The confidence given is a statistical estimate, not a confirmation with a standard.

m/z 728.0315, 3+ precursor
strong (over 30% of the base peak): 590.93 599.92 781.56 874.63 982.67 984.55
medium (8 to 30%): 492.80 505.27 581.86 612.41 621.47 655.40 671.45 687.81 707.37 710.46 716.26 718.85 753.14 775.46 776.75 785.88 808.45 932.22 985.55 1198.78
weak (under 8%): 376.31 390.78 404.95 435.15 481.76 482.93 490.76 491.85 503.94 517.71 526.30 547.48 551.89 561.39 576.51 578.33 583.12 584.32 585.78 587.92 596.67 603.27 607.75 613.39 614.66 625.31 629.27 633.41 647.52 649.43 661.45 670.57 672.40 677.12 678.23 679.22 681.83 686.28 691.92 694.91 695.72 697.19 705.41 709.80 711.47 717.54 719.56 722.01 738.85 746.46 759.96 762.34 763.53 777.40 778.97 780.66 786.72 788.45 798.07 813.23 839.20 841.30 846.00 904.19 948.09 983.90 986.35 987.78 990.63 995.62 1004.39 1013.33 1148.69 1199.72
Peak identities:
* 612.41 = y5
* 984.55 = y8 +PC[Carbamidomethyl]D
* 492.80 = y8 2+
* 671.45 = y9 2+ +K[TMT6plex]
* 753.14 = y10 2+ +Y
* 781.56 = y11 2+ +G
* 874.63 = y13 2+ +GE
* 932.22 = y14 2+ +D
* 982.67 = y15 2+ +T
* 621.47 = b6
* 1198.78 = b9 +GYK[TMT6plex]
* 599.92 = b9 2+
* 785.88 = b12 2+ +PC[Carbamidomethyl]D
* 710.46 = y6-NH3
* 590.93 = b9-H2O 2+
* 613.39 = y5 13C
* 711.47 = y6-NH3 13C
* 985.55 = y8 13C
* 1199.72 = b9 13C
Sequence: FATDGEGYK[TMT6plex]PC[Carbamidomethyl]DPQVIR, probability 99%
Elemental formula: C93[13C]4H149N24[15N]O30S
Monoisotopic mass: 2181.0727 Da
Intensity explained: 56%
Bonds covered: 8 of 16
Protein: Spectrin beta chain, non-erythrocytic 1 (SPTBN1, Q01082)
Location: 594-610
Measured neutral mass: 2181.073 Da
Order taken from the database: F1-A2, G5-E6, P10-D12, P13-R17

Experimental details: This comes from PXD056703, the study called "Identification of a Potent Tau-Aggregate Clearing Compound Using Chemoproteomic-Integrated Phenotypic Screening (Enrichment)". The sample material stems from Homo sapiens. The sample: strain: SH-SY5Y; material: cell lysate; extract: streptavidin enrichment of probe-labelled proteins. Digestion of the proteins employed trypsin. Tandem mass spectra were obtained on Orbitrap Fusion Lumos by means of CID fragmentation. Fragments were measured at unit resolution, so match them within 0.5 m/z.